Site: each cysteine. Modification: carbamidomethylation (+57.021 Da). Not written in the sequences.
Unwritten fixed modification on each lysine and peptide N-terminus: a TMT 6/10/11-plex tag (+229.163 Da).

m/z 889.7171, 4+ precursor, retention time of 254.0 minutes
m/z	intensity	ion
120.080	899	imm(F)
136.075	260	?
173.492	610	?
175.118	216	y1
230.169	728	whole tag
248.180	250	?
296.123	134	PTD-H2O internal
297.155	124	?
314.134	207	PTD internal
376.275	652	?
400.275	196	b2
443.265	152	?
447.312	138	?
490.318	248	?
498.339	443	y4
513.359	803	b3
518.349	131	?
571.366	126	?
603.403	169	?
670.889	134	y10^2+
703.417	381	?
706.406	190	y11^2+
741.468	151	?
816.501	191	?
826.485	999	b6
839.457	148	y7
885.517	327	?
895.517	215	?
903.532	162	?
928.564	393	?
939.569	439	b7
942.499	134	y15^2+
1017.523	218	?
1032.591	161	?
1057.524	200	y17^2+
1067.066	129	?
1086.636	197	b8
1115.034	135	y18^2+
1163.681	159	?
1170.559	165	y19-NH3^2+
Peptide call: GIIPTDLFLQDDDDDELAGKSPEDLPLR (fairly confident, 90%)
Elemental formula: C151[13C]8H253N35[15N]2O54 | Calculated monoisotopic mass: 3554.8398 Da | Precursor error: -0.1 ppm | Matched intensity: 54% | Cleavages seen: 13 of 27 | Residues whose order the peaks leave open: G1-I2, P4-D6, L9-Q10, D14-L17, G19-S21, P22-D24, L25-L27

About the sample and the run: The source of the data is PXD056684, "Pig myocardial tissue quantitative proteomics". Sample from Sus scrofa domesticus. Recorded for this sample: strain: Large White; material: myocardial tissue. Proteins were subjected to digestion with trypsin. Data were collected with HCD fragmentation on Orbitrap Fusion.